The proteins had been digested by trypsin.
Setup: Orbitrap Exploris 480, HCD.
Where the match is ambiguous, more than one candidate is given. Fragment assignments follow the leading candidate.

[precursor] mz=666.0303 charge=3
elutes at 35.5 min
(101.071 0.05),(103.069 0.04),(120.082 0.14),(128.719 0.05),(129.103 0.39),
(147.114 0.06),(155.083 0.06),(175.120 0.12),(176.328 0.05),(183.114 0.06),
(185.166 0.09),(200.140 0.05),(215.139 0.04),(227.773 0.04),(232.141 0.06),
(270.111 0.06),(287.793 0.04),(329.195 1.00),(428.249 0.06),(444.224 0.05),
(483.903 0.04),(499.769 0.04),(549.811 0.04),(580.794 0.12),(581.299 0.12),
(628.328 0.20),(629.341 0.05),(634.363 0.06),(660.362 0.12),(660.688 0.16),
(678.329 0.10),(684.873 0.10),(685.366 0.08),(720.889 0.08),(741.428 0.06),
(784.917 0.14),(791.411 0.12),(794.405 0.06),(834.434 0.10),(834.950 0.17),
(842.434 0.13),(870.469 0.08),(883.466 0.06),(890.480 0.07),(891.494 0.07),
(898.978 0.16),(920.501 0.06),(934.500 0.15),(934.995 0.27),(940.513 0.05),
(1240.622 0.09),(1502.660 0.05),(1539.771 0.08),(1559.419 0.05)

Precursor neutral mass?
1995.069 Da, found by subtracting 1.00728 from the m/z and multiplying the difference by 3.

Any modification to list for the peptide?
No, there is none to report.

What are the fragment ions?
101.071 → immonium Q
155.083 → PG internal
175.120 → y1
183.114 → b2-NH3
200.140 → b2
232.141 → y2
270.111 → DPG internal
329.195 → y3
428.249 → b4
444.224 → y4
628.328 → b10++
634.363 → y11++
660.362 → precursor-NH3+++
684.873 → b11++
741.428 → y7
784.917 → y13++
834.434 → b14++
842.434 → y14++
870.469 → y8
898.978 → y15++
934.500 → y16++
934.995 → y16++ 13C

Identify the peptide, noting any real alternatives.
#1 KALDWDRQIELALDPGR - high

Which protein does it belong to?
Phosphomethylpyrimidine synthase (SAMN02745219_03344, A0A1M6M6L5, Desulfofundulus thermosubterraneus), residues 377 to 393.

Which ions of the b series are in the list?
b2, b4, b10, b11 and b14.

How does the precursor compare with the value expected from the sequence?
m/z calculated: 666.0252. Resulting error: +7.7 ppm.